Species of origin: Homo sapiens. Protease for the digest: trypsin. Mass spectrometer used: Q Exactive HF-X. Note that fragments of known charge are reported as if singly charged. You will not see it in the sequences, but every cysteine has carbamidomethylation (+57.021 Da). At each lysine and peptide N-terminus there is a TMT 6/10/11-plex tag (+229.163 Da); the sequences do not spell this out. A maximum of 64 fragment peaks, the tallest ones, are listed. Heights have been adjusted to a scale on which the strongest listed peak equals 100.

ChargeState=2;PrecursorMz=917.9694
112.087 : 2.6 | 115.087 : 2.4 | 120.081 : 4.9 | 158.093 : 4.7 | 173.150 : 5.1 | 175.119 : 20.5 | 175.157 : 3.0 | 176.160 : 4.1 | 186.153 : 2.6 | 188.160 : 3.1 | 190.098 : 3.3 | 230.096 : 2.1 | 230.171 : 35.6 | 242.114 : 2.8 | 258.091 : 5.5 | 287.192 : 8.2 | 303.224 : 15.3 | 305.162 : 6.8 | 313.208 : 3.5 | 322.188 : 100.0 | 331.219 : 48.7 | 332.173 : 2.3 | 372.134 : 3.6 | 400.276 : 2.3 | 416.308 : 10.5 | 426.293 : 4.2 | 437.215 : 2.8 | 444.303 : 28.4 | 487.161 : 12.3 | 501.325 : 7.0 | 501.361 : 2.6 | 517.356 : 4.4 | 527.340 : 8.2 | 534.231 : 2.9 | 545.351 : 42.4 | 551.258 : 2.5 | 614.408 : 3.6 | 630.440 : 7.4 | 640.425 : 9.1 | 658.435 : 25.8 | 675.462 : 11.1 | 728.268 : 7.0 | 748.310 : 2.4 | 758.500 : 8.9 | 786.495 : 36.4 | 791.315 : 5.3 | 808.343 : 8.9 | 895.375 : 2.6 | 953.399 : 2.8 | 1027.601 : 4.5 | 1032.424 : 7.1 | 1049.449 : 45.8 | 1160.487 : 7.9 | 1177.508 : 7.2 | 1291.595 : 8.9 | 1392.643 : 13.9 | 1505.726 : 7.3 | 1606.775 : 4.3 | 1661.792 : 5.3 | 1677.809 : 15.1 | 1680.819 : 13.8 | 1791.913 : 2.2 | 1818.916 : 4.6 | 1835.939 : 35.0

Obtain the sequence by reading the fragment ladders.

The precursor sits at m/z 917.9694 with charge 2+, so the neutral mass is 1833.924 Da.

y series | from C-terminus | start H2O + H+ (19.018):
y1 175.119: +156.101 = R
y2 322.188: +147.069 = F
y3 437.215: +115.027 = D
y4 551.258: +114.043 = N
y6 808.343: +257.085 = a gap that fits C(+57.02) + P, or E + Q (order open)
y7 895.375: +87.032 = S
y9 1049.449: +154.074 = a gap that fits G + P (order open)
y10 1177.508: +128.059 = Q
MH+ - last y ion: 657.42 = a gap, left open

In the b series, reading runs from the N-terminus and begins at a proton (1.007):
b1 331.219: +330.212 = T with the terminal +229.16
b2 444.303: +113.084 = L/I
b3 545.351: +101.048 = T
b4 658.435: +113.084 = L/I
b5 786.495: +128.060 = Q
b(n) 1027.601: +241.106 = a gap, left open

What the steps support is TLTLQ<154.074>S<257.085>NDFR; they leave the rest open. Read L as L or I.

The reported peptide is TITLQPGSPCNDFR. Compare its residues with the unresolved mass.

154.074: PG, 154.074 by calculation
257.085: PC(+57.02), 257.083 by calculation
Total: 1833.925 Da calculated, 1833.924 Da from the precursor.

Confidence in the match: 99%
Matched peaks: y1 (175.119) | y2 (322.188) | y3 (437.215) | y4 (551.258) | y6 (808.343) | y7 (895.375) | y9 (1049.449) | y10 (1177.508) | b1 (331.219) | b2 (444.303) | b3 (545.351) | b4 (658.435) | b5 (786.495) | b8 (1027.601) | y1-NH3 (158.093) | y2-NH3 (305.162) | y4-NH3 (534.231) | y6-NH3 (791.315) | y9-NH3 (1032.424) | y10-NH3 (1160.487) | b2-H2O (426.293) | b3-H2O (527.340) | b4-H2O (640.425) | a1 (303.224) | a2 (416.308) | a3 (517.356) | a4 (630.440) | a5 (758.500) | int. PC-CO (230.096) | int. PGS (242.114) | int. PC (258.091) | int. PCN (372.134) | int. PCND (487.161) | imm R-NH3 (112.087) | imm F (120.081) | whole tag (230.171)